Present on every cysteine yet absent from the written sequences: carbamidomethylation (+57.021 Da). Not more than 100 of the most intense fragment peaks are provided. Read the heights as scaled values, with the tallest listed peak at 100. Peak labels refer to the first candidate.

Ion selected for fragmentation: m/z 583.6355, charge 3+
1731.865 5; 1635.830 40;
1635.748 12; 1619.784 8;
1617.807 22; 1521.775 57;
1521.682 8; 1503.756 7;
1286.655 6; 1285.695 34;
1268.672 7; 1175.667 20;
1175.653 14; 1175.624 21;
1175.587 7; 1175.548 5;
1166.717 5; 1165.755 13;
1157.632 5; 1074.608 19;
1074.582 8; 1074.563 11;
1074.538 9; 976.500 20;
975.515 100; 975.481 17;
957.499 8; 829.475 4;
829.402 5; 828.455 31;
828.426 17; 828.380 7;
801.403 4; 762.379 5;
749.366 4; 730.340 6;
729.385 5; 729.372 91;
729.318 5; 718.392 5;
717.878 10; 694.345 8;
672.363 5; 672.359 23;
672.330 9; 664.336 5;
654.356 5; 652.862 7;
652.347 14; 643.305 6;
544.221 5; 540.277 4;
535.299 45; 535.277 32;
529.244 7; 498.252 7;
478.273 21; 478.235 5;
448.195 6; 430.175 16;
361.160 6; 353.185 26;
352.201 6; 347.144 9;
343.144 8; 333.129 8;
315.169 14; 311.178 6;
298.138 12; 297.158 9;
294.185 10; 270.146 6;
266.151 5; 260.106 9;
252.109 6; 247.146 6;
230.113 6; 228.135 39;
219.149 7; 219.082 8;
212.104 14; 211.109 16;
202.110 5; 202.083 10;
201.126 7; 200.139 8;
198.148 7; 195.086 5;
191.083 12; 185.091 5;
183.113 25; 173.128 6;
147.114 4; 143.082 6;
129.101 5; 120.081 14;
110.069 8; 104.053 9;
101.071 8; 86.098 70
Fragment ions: imm. L/I at 86.098, imm. Q at 101.071, imm. M at 104.053, imm. H at 110.069, imm. F at 120.081, y1-H2O at 129.101, y1 at 147.114, int TV-CO at 173.128, int TV-H2O at 183.113, int PS at 185.091, int SM-CO at 191.083, int GH at 195.086, a2 at 200.139, int TV at 201.126, int NS at 202.083, b2-NH3 at 211.109, int QT-H2O at 212.104, int SM at 219.082, int VF-CO at 219.149, b2 at 228.135, int QT at 230.113, int VF at 247.146, int GHG at 252.109, int MQ at 260.106, y2 at 294.185, b3-H2O at 297.158, b3-NH3 at 298.138, b3 at 315.169, int NSM at 333.129, int MQT-H2O at 343.144, int SMQ at 347.144, int MQT at 361.160, int SMQT at 448.195, y4 at 478.273, y5 at 535.277, y12²⁺ at 652.347, y6-H2O at 654.356, y6 at 672.359, y13²⁺ at 717.878, y7 at 729.372, y8 at 828.426, y9-H2O at 957.499, y9 at 975.515, y10 at 1074.582, y11-H2O at 1157.632, y11 at 1175.624, y12-H2O at 1285.695, y12-NH3 at 1286.655, y14-H2O at 1503.756, y14 at 1521.775, y15-H2O at 1617.807, y15 at 1635.830
Putative peptide: INSMQTVFVGHGPSFK
Conf.: 99%
Mods: none | Chemical formula: C79H121N21O22S | Calculated mass: 1747.8716 Da | Precursor mass error: +7.5 ppm | Matched intensity: 67% | Bond coverage: 14 of 15 | Stretches of unproven order: P13-S14

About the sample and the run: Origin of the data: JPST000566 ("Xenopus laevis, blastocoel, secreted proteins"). Sampled organism(s): Xenopus laevis. Proteome analysis of blastocoel fluid from Xenopus laevis embryos to identify secreted proteins, using sensitive nanoLC-MS/MS with miniaturized spray columns. NanoLC-MS/MS with miniaturized spray columns on Orbitrap Fusion Lumos, TripleTOF 5600 or Q Exactive. Proteolytic enzyme: trypsin.